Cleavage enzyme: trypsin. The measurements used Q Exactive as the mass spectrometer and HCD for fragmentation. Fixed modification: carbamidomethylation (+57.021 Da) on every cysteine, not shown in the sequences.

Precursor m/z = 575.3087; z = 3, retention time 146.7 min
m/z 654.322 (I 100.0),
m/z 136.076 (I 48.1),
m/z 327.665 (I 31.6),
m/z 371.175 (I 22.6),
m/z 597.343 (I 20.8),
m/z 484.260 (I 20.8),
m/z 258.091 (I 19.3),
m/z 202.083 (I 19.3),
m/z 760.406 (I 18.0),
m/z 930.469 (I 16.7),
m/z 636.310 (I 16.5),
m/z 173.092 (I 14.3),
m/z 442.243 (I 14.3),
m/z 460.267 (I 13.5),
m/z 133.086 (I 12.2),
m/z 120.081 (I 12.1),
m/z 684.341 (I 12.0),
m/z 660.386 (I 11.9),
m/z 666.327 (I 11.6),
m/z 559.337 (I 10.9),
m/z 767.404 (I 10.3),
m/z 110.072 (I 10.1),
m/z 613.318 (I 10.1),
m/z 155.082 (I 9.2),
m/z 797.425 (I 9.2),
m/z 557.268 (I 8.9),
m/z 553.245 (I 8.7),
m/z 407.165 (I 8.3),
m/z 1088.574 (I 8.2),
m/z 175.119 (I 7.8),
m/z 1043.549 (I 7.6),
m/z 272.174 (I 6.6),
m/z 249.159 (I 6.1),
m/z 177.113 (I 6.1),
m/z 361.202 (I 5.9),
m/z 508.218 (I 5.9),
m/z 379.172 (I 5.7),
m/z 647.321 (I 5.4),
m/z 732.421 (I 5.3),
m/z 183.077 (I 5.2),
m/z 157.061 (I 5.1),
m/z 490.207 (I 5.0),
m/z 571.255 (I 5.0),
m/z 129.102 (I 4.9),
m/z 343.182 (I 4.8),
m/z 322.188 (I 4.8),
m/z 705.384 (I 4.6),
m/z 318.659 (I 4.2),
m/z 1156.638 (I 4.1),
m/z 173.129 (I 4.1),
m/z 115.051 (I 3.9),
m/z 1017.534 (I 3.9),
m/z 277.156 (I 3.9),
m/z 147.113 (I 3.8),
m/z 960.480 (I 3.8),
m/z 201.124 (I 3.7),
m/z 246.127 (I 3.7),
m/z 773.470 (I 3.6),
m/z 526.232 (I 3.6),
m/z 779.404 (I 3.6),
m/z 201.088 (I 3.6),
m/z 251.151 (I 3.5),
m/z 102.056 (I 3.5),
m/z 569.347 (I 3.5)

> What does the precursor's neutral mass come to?
First m/z − 1.00728, then × 3: 1722.904 Da.

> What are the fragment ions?
- 102.056: imm. E
- 110.072: imm. H
- 175.119: y1
- 202.083: b2
- 322.188: y5-NH3^2
- 361.202: y2
- 460.267: y3
- 559.337: y4
- 613.318: y10^2
- 660.386: y5
- 705.384: y12^2
- 773.470: y6
- 1017.534: y8
- 1088.574: y9

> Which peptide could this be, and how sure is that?
1) SNIALHAEDLTVVWR [99%]